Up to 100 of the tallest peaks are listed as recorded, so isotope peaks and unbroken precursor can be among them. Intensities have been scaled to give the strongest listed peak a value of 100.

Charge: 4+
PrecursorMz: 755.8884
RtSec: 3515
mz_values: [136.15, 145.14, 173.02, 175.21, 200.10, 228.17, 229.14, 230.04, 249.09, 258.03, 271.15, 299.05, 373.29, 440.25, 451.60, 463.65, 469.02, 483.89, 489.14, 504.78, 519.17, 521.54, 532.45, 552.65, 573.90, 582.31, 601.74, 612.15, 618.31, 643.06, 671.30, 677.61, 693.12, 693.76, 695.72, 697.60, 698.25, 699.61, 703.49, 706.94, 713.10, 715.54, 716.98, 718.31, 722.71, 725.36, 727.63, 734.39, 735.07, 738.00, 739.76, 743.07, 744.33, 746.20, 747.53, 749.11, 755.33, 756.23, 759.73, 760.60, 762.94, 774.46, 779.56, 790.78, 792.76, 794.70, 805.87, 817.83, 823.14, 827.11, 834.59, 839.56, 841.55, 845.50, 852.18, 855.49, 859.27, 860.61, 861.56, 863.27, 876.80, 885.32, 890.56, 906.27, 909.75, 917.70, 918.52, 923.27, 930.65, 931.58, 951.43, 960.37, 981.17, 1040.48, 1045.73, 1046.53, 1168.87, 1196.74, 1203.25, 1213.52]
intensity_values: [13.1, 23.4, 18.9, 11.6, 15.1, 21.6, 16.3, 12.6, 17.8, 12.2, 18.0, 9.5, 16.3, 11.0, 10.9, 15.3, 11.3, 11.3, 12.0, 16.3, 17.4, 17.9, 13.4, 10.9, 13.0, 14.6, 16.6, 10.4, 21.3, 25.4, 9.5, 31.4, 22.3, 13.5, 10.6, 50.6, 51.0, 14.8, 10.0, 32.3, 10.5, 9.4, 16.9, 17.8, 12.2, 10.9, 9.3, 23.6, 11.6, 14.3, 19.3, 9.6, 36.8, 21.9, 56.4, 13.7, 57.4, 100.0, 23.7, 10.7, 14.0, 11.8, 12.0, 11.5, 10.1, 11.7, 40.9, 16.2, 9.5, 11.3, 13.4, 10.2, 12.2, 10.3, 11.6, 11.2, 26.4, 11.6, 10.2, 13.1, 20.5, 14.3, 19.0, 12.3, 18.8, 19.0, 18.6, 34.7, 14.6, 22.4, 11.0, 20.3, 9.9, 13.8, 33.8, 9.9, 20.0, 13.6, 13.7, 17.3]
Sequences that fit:
- TAGDAAQAGVVC[Carbamidomethyl]TTETPSLHYPAIIHRLA | 99%
Calculated mass: 3019.5186 Da
Backbone bonds with an ion: 5 of 28
Cleavage: one end was not made by the enzyme
Ions assigned:
| m/z | ion |
|---|---|
| 890.56 | y8+ |
| 960.37 | y17++ |
| 1040.48 | y18++ |
| 173.02 | b2+ |
| 716.98 | b15++ |
| 725.36 | b9-H2O+ |
| 145.14 | a2+ |
| 136.15 | imm. Y |

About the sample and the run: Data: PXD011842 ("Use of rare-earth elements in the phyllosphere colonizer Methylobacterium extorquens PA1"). Source organism: Methylorubrum extorquens PA1. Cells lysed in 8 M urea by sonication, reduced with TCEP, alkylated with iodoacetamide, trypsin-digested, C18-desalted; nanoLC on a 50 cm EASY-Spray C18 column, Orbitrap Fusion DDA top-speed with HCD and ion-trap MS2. Sample details: strain: PA1; material: bacterial cells; setting: in planta (Arabidopsis thaliana phyllosphere). enzyme=trypsin. These are HCD spectra acquired on Orbitrap Fusion. Fragment m/z values are accurate only to about 0.5.